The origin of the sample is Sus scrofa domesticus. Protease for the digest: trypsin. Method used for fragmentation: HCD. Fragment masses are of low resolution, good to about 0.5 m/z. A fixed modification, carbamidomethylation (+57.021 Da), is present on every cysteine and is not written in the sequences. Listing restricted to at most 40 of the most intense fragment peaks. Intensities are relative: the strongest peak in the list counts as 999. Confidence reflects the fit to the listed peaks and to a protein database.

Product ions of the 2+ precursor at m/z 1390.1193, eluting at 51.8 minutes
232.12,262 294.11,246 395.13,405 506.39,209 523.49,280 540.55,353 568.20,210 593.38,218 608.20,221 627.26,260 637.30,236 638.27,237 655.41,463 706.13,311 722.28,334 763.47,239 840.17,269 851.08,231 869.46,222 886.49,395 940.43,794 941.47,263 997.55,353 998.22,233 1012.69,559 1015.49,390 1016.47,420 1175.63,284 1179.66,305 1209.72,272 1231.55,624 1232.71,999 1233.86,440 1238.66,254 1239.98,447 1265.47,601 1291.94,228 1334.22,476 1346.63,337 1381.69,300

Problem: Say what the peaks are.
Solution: {"y2+ +GR": 232.12, "y3+ +Y": 395.13, "y5+ +NV": 608.20, "y6+ +N": 722.28, "y7+ +F": 869.46, "y8+ +A": 940.43, "y11+ +GYA": 1231.55, "y12+ +D": 1346.63, "y23++": 1239.98, "b5+": 568.20, "b6+ +S": 655.41, "b9+ +SGS": 886.49, "b10+ +E": 1015.49, "b12+ +YS": 1265.47, "b6-H2O+": 637.30, "b6-NH3+": 638.27, "a6+": 627.26, "y8+ 13C": 941.47}

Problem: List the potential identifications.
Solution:
#1 LSTEHSSGSEYSPADGYAAFNNVYGR, very high

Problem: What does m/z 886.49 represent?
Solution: m/z 886.49 corresponds to b9+, i.e. the first 9 residues (LSTEHSSGS), charge 1+.

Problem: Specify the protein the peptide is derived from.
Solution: Epidermal growth factor receptor kinase substrate 8 (EPS8, A0A4X1V8B5), residues 491 to 516; number of other genes with the same peptide: 1.

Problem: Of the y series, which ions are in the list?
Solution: y2, y3, y5, y6, y7, y8, y11, y12 and y23.

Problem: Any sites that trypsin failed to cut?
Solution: Missed sites: 0.